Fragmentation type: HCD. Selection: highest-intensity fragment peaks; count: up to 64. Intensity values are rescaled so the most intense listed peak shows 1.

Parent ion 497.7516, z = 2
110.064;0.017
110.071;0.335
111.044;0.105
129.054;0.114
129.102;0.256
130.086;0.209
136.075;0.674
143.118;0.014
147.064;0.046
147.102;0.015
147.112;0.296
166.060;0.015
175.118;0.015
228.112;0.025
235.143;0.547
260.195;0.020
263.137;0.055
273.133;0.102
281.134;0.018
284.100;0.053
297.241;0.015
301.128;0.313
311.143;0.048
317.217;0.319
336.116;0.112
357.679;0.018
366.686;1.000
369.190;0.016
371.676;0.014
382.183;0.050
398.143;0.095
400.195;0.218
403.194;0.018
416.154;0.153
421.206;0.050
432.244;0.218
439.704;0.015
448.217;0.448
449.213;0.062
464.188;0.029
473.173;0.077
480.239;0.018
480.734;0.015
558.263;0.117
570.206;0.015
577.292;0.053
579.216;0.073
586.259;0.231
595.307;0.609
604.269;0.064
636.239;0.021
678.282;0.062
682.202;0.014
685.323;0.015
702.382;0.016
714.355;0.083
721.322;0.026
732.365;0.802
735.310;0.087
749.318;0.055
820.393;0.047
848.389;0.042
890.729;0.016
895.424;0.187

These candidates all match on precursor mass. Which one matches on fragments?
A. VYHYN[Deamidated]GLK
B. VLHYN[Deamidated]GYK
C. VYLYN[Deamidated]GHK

Selected: A, VYHYN[Deamidated]GLK. b and y ions with a match: 14 for A, 5 for B and 7 for C.

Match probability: 0.99
Fragment matches:
| m/z | ion |
|---|---|
| 366.686 | y6++ |
| 732.365 | y6 |
| 136.075 | immonium Y |
| 595.307 | y5 |
| 235.143 | a2 |
| 448.217 | y7++ |
| 110.071 | immonium H |
| 317.217 | y3 |
| 301.128 | YH internal |
| 147.112 | y1 |
| 129.102 | y1-H2O |
| 400.195 | b3 |
| 432.244 | y4 |
| 130.086 | y1-NH3 |
| 895.424 | y7 |
| 416.154 | HYN[Deamidated] internal |
| 336.116 | YN[Deamidated]G internal |
| 273.133 | YH-CO internal |
| 735.310 | b6 |
| 473.173 | HYN[Deamidated]G internal |
| 579.216 | YHYN[Deamidated] internal |
| 678.282 | b5 |
| 263.137 | b2 |
| 382.183 | b3-H2O |
| 820.393 | a7 |
| 848.389 | b7 |
| 464.188 | YHY internal |
| 260.195 | y2 |
| 439.704 | y7-NH3++ |